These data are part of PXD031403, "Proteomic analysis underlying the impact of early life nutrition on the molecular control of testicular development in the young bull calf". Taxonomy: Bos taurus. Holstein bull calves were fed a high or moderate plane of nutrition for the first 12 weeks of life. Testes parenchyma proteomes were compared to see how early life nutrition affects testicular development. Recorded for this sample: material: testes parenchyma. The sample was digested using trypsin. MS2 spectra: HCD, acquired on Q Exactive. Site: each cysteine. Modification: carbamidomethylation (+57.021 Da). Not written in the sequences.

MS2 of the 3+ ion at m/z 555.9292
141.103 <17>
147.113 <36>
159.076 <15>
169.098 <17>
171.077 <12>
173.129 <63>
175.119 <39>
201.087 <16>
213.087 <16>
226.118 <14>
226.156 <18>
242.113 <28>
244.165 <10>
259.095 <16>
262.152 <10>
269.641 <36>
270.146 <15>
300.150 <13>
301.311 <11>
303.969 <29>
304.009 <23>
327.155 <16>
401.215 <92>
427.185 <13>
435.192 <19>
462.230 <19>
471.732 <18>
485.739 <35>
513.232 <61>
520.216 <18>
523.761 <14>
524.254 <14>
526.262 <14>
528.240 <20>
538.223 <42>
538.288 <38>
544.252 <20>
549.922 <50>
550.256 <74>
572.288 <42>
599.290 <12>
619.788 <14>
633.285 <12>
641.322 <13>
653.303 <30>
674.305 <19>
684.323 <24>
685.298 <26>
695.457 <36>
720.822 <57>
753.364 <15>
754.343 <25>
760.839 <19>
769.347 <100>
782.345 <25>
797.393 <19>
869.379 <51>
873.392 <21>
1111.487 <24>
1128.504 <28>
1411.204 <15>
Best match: KPAEEELSEDHPER (confident, 99%)
PTMs: none | Error: +0.9 ppm | Matched intensity: 52% | Bonds covered: 10 of 13 | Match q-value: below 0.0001 | Taxon: Bos taurus | Order not shown by the fragments: P12-E13
Fragment ions: y1 at 175.119 | y3 at 401.215 | y4++ at 269.641 | y5 at 653.303 | y5++ at 327.155 | y6 at 782.345 | y7 at 869.379 | y7++ at 435.192 | y11++ at 685.298 | y12++ at 720.822 | y13++ at 769.347 | y13+++ at 513.232 | b2 at 226.156 | b6 at 684.323 | b10 at 1128.504 | b11++ at 633.285 | y13-NH3++ at 760.839 | precursor-H2O+++ at 549.922 | precursor-NH3+++ at 550.256 | PA-CO internal at 141.103 | PA internal at 169.098 | AE internal at 201.087 | EE internal at 259.095 | PAEE internal at 427.185